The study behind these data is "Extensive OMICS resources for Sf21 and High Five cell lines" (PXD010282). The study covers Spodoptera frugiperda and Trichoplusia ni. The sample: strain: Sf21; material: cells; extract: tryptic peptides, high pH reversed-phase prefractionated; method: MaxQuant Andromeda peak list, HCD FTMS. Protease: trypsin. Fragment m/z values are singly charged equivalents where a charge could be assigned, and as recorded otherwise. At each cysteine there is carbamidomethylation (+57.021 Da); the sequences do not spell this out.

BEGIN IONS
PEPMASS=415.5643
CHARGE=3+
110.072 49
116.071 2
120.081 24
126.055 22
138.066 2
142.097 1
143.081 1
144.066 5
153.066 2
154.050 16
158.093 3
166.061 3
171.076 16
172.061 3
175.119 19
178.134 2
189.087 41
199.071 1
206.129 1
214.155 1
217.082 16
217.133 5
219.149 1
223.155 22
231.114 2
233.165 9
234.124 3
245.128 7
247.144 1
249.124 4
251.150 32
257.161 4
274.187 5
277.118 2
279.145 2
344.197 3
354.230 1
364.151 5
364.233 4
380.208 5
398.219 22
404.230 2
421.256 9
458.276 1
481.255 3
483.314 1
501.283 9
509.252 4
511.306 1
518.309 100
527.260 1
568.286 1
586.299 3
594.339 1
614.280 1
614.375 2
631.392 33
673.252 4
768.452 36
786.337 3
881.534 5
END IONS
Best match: SEFLHLPFVR 0.99
Modifications: none | Elemental formula: C60H89N15O14 | Calculated monoisotopic mass: 1243.6713 Da | Share of listed intensity explained: 79% | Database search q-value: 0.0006 | Measured neutral mass: 1243.671 Da | Order not fixed by the main ion series: S1-E2
Fragment assignments:
immonium H	110.072
immonium F	120.081
y1-NH3+	158.093
y1+	175.119
a2+	189.087
b2-H2O+	199.071
b2+	217.082
internal PF-CO	217.133
internal FV-CO	219.149
internal LH-CO	223.155
internal PF	245.128
internal FV	247.144
internal EF-CO	249.124
internal LH	251.150
y2-NH3+	257.161
y2+	274.187
internal EF	277.118
internal PFV	344.197
b3+	364.151
internal LHL	364.233
internal FLH	398.219
y3-NH3+	404.230
y3+	421.256
y4-NH3+	501.283
internal FLHL	511.306
y4+	518.309
internal EFLH	527.260
y5+	631.392
y6+	768.452
y7+	881.534